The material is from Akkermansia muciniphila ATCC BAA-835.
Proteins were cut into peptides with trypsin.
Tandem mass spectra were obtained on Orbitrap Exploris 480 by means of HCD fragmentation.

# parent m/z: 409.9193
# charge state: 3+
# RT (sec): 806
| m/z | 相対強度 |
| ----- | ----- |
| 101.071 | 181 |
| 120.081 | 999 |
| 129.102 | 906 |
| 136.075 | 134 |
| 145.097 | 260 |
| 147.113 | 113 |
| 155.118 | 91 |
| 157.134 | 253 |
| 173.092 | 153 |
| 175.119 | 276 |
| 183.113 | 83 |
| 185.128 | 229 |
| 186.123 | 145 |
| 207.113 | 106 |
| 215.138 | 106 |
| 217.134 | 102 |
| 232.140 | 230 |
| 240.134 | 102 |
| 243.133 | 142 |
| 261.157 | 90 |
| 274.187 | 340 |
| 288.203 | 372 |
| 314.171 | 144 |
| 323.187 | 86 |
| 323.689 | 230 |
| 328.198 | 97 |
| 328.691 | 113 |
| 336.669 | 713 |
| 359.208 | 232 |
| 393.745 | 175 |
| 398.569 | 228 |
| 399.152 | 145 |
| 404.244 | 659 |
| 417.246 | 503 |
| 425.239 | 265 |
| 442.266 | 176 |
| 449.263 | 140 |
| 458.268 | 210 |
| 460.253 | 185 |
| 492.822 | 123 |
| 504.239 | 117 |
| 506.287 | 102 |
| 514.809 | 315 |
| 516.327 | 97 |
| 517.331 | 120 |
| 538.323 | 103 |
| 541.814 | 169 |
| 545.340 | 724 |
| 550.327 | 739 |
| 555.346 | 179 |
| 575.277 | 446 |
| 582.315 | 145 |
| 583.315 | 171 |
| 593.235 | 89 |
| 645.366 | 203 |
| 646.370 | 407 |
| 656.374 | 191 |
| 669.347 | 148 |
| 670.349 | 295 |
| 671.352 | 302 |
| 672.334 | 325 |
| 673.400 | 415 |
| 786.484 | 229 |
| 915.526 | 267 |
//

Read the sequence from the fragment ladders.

The precursor at m/z 409.9193 with charge 3+ has a neutral mass of 1226.736 Da.

The y series goes from the C-terminus, and its starting value is water plus a proton (19.018):
y1 175.119: +156.101 = R
y2 288.203: +113.084 = L/I
y3 417.246: +129.043 = E
y4 545.340: +128.094 = K
y5 673.400: +128.060 = Q
y6 786.484: +113.084 = L/I
y7 915.526: +129.042 = E
From the final y ion to the whole peptide (MH+): 312.22 = possibly R + R

b ions read from the N-terminal end; the starting point is a proton (1.007):
b 442.266: +441.259 = residues left unassigned
b 555.346: +113.080 = L/I

Sequence with mass gaps: {312.22}ELQKELR. Mass does not tell L from I, so L stands for either.

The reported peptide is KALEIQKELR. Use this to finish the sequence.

KAL weighs 312.216, for the gap of 312.22.
The peptide's calculated mass is 1226.735 Da.

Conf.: 0.99
Assigned peaks: imm Q 101.071; int. AL-CO 157.134; y1 175.119; b2-NH3 183.113; int. AL 185.128; int. LE-CO 215.138; int. LE 243.133; y2 288.203; int. ALE 314.171; y5-H2O²⁺ 328.198; y5-NH3²⁺ 328.691; y6²⁺ 393.745; precursor-NH3³⁺ 404.244; y3 417.246; b4-NH3 425.239; b4 442.266; y7-H2O²⁺ 449.263; y7²⁺ 458.268; y8²⁺ 514.809; b5-NH3 538.323; y9-NH3²⁺ 541.814; y4 545.340; y9²⁺ 550.327; b5 555.346; y5-NH3 656.374; y5 673.400; y6 786.484; y7 915.526